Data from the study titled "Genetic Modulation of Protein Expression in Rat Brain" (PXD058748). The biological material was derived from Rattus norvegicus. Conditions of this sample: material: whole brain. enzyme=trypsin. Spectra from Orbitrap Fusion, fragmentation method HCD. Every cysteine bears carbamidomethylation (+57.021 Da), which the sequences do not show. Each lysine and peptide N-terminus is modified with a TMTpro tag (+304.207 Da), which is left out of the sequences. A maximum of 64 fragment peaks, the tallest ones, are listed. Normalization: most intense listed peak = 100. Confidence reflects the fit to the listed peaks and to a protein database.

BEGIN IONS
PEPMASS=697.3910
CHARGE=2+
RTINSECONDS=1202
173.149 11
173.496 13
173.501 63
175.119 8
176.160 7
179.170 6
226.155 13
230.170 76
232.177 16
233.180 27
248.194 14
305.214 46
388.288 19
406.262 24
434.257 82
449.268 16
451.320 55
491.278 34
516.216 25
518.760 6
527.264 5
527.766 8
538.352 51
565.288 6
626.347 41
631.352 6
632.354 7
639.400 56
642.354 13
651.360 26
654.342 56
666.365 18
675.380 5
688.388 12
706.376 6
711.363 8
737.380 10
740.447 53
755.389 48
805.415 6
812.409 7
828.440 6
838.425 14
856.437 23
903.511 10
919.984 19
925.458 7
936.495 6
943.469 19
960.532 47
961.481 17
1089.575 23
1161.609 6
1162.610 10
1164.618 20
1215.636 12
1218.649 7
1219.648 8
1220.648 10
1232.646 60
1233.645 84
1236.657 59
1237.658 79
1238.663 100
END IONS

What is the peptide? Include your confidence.
EGYTTSK
Estimated confidence: 0.99

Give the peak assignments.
[(305.21, "cleaved tag"), (406.26, "a1"), (434.26, "b1"), (451.32, "y1"), (491.28, "b2"), (538.35, "y2"), (626.35, "a3"), (639.40, "y3"), (654.34, "b3"), (688.39, "precursor-H2O++"), (737.38, "b4-H2O"), (740.45, "y4"), (755.39, "b4"), (828.44, "a5"), (838.43, "b5-H2O"), (856.44, "b5"), (903.51, "y5"), (925.46, "b6-H2O"), (943.47, "b6"), (960.53, "y6")]

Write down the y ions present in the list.
y1, y2, y3, y4, y5 and y6.